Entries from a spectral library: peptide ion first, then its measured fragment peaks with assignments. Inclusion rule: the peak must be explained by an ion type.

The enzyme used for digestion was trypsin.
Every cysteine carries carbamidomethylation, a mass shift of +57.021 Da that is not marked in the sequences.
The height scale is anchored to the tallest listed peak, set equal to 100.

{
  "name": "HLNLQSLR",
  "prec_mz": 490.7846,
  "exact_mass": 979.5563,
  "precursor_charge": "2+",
  "MZ": [110.074, 158.094, 175.122, 200.142, 223.157, 228.136, 251.152, 271.175, 288.203, 341.217, 356.197, 375.232, 486.264, 503.302, 616.377, 713.387, 730.412, 825.480, 843.512],
  "intensity": [79, 8, 21, 13, 56, 16, 32, 8, 4, 5, 5, 4, 5, 6, 8, 16, 100, 4, 36],
  "ann": ["imm. H", "y1-NH3", "y1", "int LN-CO", "a2", "int LN", "b2", "y2-NH3", "y2", "int LNL", "int NLQ", "y3", "y4-NH3", "y4", "y5", "y6-NH3", "y6", "y7-H2O", "y7"]
}
Assignment confidence: 99%

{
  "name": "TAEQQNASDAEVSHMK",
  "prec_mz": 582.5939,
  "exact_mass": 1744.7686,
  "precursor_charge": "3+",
  "MZ": [110.073, 145.099, 173.094, 225.095, 269.104, 278.157, 415.208, 502.228, 502.247, 558.248, 672.289, 730.350, 801.396, 916.405, 1003.451, 1074.481],
  "intensity": [21, 100, 45, 30, 24, 44, 33, 49, 58, 24, 23, 33, 33, 42, 48, 24],
  "ann": ["imm. H", "a2", "b2", "int SH", "int HM", "y2", "y3", "y9++", "y4", "b5", "b6", "y6", "y7", "y8", "y9", "y10"]
}
Assignment confidence: 99%

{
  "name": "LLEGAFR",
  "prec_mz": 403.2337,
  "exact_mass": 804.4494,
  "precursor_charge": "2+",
  "MZ": [120.084, 158.094, 175.121, 199.183, 258.111, 305.163, 322.194, 393.233, 433.232, 450.249, 561.283, 562.259, 579.283, 692.383],
  "intensity": [26, 11, 17, 30, 13, 18, 15, 5, 10, 43, 23, 3, 100, 27],
  "ann": ["imm. F", "y1-NH3", "y1", "a2", "int EGA", "y2-NH3", "y2", "y3", "y4-NH3", "y4", "y5-H2O", "y5-NH3", "y5", "y6"]
}
Assignment confidence: 99%